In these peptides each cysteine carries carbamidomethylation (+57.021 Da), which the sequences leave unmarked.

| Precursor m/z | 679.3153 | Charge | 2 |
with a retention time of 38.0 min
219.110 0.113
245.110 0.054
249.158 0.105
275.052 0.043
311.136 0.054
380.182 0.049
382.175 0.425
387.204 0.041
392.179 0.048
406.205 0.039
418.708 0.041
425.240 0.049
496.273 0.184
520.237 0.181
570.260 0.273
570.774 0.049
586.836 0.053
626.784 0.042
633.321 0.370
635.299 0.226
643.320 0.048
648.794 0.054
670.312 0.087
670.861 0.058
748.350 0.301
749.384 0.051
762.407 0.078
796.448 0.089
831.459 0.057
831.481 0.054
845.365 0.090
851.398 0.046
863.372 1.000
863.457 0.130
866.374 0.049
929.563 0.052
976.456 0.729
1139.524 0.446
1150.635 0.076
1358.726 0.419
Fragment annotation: y_7 863.372; y_8 976.456; y_9 1139.524; b_3 382.175; y_5 633.321; y_6 748.350; y_9²⁺ 570.260; y_4 520.237; b_2 219.110; y_7-H2O 845.365; precursor-H2O²⁺ 670.312; FY internal 311.136; YLD internal 392.179; y_3-H2O 387.204
Candidate peptides:
- AFYLDDLDTER (0.99)
Precursor mass error: -2.7 ppm | Explained intensity: 65% | Backbone bonds with an ion: 6 of 10 | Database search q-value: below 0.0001 | From protein: Two-component receiver protein CleE (cleE, A0A0H3CCP9) | Protein positions: 163-173 | Measured neutral mass: 1356.616 Da | Specificity: one end was not made by the enzyme

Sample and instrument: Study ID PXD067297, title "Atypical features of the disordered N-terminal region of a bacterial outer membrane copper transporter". Organism: Caulobacter vibrioides NA1000. Sample conditions: strain: NA1000; medium: PYE. Proteolytic enzyme: trypsin. The mass spectrometer was timsTOF Pro.